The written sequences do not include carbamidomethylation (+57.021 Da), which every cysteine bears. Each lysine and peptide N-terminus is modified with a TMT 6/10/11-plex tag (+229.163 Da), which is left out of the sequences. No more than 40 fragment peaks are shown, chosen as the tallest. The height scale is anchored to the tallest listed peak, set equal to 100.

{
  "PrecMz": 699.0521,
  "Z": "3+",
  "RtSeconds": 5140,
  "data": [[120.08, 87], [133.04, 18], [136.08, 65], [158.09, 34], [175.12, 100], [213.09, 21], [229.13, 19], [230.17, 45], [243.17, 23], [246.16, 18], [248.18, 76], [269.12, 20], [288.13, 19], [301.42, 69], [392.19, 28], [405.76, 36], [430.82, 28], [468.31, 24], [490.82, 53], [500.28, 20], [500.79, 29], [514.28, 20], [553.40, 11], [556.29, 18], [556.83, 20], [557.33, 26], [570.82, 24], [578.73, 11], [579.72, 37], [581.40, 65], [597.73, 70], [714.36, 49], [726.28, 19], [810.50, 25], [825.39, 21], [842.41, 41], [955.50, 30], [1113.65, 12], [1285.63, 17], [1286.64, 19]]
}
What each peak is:
175.12 → y1
246.16 → y2
556.29 → y4
714.36 → y6
842.41 → y7
955.50 → y8
1285.63 → y11
243.17 → b2(2+)
810.50 → b5
405.76 → b5(2+)
514.28 → b7(2+)
570.82 → b8(2+)
158.09 → y1-NH3
229.13 → y2-NH3
392.19 → y3-NH3
825.39 → y7-NH3
468.31 → b2-NH3
581.40 → b3-NH3
213.09 → int. PD
120.08 → F immonium
133.04 → C(cam) immonium
136.08 → Y immonium
230.17 → whole tag
1286.64 → y11 13C
Possible peptides:
  VRLPDGCLLQGTFYAR, confident, 99%
Mods: only the fixed ones
Molecular formula: C91[13C]4H152N25[15N]O25S
Mass error: +4.6 ppm
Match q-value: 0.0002
Taxon: Mus musculus
Measured neutral mass: 2094.134 Da

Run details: The analysed material came from Mus musculus. Sample conditions: run type: fraction series; material: hippocampus; time: 12 months of age; extract: RIPA-insoluble fraction (8 M urea, 2% SDS); tmt mix: wild type and N40K transgenic; fraction: 25. Peptides were produced with trypsin as the protease. Measured on Q Exactive HF (HCD).